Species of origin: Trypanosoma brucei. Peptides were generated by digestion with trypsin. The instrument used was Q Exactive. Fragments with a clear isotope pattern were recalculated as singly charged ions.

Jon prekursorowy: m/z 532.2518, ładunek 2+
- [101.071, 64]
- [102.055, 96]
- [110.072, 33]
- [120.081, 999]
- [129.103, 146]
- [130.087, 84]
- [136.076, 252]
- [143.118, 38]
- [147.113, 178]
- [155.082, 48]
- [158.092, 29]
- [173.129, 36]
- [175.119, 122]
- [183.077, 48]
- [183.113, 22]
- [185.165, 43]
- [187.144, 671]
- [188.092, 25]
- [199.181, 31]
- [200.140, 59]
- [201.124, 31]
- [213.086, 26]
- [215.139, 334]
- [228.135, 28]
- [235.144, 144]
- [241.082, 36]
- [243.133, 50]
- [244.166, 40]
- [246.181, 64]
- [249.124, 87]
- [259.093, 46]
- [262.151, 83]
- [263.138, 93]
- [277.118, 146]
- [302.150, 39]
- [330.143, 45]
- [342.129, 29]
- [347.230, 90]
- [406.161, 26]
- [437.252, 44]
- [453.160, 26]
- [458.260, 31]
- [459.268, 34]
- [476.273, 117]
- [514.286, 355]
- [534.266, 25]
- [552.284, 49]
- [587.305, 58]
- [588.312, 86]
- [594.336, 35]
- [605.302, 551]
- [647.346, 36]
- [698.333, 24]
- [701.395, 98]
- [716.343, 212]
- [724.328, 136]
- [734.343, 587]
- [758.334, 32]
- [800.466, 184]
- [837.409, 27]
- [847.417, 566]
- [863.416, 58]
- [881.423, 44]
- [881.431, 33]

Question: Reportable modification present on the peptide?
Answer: Yes. Present: cyclisation to pyroglutamate on the N-terminus.

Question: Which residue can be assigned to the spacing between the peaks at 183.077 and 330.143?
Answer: A gap of 147.066 fits phenylalanine (F), residue mass 147.068.

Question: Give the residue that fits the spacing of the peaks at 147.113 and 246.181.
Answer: Peak-to-peak difference 99.068; matches valine (V), residue mass 99.068.

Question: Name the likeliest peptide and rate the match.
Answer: [Gln->pyro-Glu]-QAFEEETVK, confident

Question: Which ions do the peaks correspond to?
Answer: 147.113 is y1, 246.181 is y2, 347.230 is y3, 476.273 is y4, 605.302 is y5, 734.343 is y6, 881.423 is y7, 183.077 is b2, 330.143 is b3, 129.103 is y1-H2O, 130.087 is y1-NH3, 458.260 is y4-H2O, 587.305 is y5-H2O, 716.343 is y6-H2O, 863.416 is y7-H2O, 155.082 is a2, 302.150 is a3, 173.129 is int TV-CO, 183.113 is int TV-H2O, 201.124 is int TV, 241.082 is int EE-H2O, 249.124 is int FE-CO, 259.093 is int EE, 277.118 is int FE, 406.161 is int FEE, 101.071 is immonium Q, 102.055 is immonium E, 120.081 is immonium F